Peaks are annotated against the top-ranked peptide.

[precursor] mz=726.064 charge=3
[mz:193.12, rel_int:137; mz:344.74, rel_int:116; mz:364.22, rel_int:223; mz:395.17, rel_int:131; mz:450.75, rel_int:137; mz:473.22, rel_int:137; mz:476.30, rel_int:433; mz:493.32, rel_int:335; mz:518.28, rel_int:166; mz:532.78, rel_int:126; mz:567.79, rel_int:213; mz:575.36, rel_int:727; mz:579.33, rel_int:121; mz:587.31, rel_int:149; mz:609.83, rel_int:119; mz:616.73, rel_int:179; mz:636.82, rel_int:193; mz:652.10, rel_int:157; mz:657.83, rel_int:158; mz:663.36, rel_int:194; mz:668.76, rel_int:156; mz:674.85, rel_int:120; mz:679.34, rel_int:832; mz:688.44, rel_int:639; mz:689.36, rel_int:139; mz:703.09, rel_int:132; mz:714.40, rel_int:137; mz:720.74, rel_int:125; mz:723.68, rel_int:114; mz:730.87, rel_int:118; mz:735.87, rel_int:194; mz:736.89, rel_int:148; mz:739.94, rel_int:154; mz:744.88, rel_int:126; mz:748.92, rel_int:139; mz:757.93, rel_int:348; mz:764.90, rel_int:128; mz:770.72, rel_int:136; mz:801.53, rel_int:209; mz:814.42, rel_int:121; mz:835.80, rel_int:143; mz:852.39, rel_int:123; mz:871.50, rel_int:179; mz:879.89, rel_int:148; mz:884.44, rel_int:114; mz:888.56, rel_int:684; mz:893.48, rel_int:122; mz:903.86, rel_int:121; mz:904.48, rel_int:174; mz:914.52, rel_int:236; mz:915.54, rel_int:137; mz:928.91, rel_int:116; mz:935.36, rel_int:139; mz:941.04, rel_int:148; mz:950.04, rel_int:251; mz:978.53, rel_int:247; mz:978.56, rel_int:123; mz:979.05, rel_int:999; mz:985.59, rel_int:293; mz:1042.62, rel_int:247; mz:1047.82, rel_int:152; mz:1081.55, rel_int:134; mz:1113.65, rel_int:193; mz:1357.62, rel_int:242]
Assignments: int HTYA (473.22), b10 2+ (567.79), y5 (575.36), b13-H2O 2+ (679.34), y6 (688.44), b14-H2O 2+ (735.87), b14 2+ (744.88), y14-H2O 2+ (748.92), y14 2+ (757.93), y7 (801.53), y8 (888.56), y17 2+ (914.52), y18-H2O 2+ (941.04), y18 2+ (950.04), y19 2+ (978.56), y9 (985.59), y10 (1042.62), y11 (1113.65)
Peptide call: [+57.0215]-YGASLLHTYAGPSLLVLSTR
ID confidence: probable
Mods: carbamidomethylation on the N-terminus
Calculated mass: 2175.1688 Da
Matched intensity: 41%
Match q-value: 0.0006
Protein match: Unconventional myosin-XVIIIa (Myo18a, Q9JMH9)
Position in protein: 429-448
Organism: Mus musculus
Measured neutral mass: 2175.170 Da
Residues the ladder does not order: S4-L6, H7-Y9, V16-R20

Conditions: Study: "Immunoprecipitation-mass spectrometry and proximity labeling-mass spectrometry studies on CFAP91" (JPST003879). Sample: Mus musculus. The study asks which proteins interact with or lie close to the radial spoke 3 protein CFAP91 in mouse testis and sperm. Testis lysates from wild-type mice and from Cfap91 knockout mice rescued with a CFAP91-BioID2-3xFLAG transgene were immunoprecipitated with anti-FLAG. Sperm from the same genotypes were biotin-labelled and streptavidin pull-downs were analysed by LC-MS/MS. Experimental condition: method: nanoLC-MS/MS, timsTOF Pro. Peptides were generated by digestion with trypsin.